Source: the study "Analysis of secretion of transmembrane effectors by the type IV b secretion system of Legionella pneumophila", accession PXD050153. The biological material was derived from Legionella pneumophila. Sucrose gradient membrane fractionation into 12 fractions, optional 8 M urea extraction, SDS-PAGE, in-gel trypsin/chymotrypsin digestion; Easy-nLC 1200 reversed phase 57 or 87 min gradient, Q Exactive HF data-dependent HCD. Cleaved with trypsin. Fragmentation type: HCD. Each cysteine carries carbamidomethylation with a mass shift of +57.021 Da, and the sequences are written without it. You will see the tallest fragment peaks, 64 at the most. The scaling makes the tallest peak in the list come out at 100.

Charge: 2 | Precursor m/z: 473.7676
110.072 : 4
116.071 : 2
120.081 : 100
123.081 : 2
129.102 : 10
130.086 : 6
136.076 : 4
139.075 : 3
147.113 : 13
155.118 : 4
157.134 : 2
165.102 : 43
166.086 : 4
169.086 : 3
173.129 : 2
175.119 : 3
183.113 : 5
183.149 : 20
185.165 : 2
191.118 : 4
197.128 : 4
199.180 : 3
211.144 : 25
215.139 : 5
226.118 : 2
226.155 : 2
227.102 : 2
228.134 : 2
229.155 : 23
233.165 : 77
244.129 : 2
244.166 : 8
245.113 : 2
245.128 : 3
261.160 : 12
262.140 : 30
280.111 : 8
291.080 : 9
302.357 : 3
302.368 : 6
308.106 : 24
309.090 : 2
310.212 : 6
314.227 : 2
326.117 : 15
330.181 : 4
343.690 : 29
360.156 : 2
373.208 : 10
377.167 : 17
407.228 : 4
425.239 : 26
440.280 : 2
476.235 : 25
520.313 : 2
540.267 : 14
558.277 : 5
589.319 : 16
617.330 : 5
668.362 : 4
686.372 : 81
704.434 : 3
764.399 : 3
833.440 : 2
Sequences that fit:
#1 LFPLVDDK - 0.99
Mods: none
Chemical formula: C45H71N9O13
Calculated monoisotopic mass: 945.5171 Da
Bonds covered: 7 of 7
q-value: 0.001
Precursor neutral mass: 945.521 Da
Order taken from the database: none
Interpreted peaks: 147.11 [y1]; 262.14 [y2]; 377.17 [y3]; 476.24 [y4]; 589.32 [y5]; 686.37 [y6]; 343.69 [y6++]; 833.44 [y7]; 261.16 [b2]; 129.10 [y1-H2O]; 130.09 [y1-NH3]; 244.13 [y2-H2O]; 245.11 [y2-NH3]; 668.36 [y6-H2O]; 233.17 [a2]; 183.15 [int PL-CO]; 211.14 [int PL]; 245.13 [int FP]; 310.21 [int PLV]; 425.24 [int PLVD]; 540.27 [int PLVDD]; 120.08 [imm. F]